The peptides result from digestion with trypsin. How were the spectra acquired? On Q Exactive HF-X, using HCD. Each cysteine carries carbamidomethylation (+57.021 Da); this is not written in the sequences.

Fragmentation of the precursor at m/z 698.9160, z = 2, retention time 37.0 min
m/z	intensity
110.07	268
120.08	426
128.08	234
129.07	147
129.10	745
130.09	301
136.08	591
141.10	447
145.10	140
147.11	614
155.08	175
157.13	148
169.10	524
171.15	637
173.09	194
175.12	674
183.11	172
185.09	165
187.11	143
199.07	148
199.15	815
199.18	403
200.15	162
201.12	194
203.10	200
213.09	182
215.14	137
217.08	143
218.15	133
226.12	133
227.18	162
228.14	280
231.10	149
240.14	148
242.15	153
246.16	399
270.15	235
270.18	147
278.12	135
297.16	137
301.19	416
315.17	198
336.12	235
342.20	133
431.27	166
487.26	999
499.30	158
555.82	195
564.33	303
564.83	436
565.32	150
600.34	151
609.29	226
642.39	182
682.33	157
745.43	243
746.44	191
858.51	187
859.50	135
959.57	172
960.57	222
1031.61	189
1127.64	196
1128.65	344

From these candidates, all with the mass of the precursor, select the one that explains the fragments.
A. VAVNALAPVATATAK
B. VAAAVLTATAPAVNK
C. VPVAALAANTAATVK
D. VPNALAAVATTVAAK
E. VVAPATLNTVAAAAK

The answer is E.

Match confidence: 0.99
Fragment annotation: 147.11 (y1) | 218.15 (y2) | 431.27 (y5) | 745.43 (y8) | 858.51 (y9) | 1127.64 (y12) | 564.33 (y12++) | 199.15 (b2) | 270.18 (b3) | 129.10 (y1-H2O) | 130.09 (y1-NH3) | 201.12 (y2-NH3) | 555.82 (y12-NH3++) | 171.15 (a2) | 240.14 (internal APA) | 242.15 (internal VAA) | 270.15 (internal PAT) | 200.15 (b2 iso1)